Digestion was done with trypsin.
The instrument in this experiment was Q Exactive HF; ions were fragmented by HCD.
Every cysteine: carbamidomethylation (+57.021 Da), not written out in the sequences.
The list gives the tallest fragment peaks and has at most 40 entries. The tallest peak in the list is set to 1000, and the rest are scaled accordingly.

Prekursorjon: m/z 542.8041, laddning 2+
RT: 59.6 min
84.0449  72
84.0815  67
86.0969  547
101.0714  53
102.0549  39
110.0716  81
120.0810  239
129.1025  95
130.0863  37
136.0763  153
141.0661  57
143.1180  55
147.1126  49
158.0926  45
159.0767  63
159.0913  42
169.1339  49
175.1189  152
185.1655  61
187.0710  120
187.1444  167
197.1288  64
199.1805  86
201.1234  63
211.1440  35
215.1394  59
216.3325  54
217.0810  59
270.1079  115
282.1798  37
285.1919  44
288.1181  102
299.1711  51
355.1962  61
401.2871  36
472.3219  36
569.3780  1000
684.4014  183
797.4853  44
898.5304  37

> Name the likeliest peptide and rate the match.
{"ADTLDPALLR": "99%"}

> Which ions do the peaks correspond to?
569.3780,y5
86.0969,immonium L/I
684.4014,y6
187.1444,internal-TL-CO
175.1189,y1
187.0710,b2
270.1079,b3-H2O
288.1181,b3
197.1288,internal-TL-H2O
159.0767,a2
215.1394,internal-TL
217.0810,internal-DT
158.0926,y1-NH3
797.4853,y7
285.1919,y5^2+
282.1798,internal-PAL
898.5304,y8
472.3219,y4
401.2871,y3

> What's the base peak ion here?
At m/z 569.3780: y5, corresponding to the last 5 residues (PALLR), charge 1+.

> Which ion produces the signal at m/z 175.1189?
The ion y1 accounts for m/z 175.1189: the last residue (R), charge 1+.

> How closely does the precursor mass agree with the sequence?
m/z calculated: 542.8035. Resulting error: +1.1 ppm.